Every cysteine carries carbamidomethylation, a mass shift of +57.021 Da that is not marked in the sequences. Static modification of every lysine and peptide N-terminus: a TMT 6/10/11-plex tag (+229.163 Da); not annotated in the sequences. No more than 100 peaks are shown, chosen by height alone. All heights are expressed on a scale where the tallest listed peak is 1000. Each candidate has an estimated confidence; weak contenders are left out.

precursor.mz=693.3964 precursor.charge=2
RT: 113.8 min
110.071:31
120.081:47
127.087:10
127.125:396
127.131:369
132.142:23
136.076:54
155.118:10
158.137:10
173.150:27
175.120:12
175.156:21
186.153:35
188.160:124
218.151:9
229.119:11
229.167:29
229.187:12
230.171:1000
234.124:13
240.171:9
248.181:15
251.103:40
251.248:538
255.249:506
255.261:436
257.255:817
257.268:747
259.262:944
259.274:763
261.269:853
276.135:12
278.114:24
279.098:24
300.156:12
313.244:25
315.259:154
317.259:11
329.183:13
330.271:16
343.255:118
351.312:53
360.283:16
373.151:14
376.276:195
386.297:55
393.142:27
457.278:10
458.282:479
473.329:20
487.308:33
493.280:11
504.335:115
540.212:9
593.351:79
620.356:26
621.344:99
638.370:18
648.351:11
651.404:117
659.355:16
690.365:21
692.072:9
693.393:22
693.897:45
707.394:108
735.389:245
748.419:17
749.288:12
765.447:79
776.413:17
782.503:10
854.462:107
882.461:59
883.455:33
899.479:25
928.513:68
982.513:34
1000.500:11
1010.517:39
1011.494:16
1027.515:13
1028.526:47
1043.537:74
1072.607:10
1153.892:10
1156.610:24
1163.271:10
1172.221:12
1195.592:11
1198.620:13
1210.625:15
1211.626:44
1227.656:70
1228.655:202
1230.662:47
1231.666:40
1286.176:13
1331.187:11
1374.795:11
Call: LDYNFQK
Certainty: almost certain, 99%
Elemental formula: C59[13C]8H102N12[15N]2O17
Matched intensity: 36%
Species: Mytilus galloprovincialis
Neutral mass: 1384.778 Da
Fragment annotation: imm F at 120.081, reporter at 127.125, reporter at 127.131, imm Y at 136.076, tag ion at 230.171, a1 at 315.259, b1 at 343.255, y1 at 376.276, b2 at 458.282, y2-NH3 at 487.308, y2 at 504.335, a3 at 593.351, b3 at 621.344, y3 at 651.404, parent++ at 693.393, a4 at 707.394, b4 at 735.389, y4-NH3 at 748.419, y4 at 765.447, a5 at 854.462, b5 at 882.461, y5 at 928.513, b6 at 1010.517, y6 at 1043.537

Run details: Origin (species): Mytilus galloprovincialis. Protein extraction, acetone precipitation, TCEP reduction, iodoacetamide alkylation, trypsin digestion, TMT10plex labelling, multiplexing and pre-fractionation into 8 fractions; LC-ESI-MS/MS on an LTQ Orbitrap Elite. The proteins had been digested by trypsin. The mass spectrometer used for acquisition was LTQ Orbitrap Elite.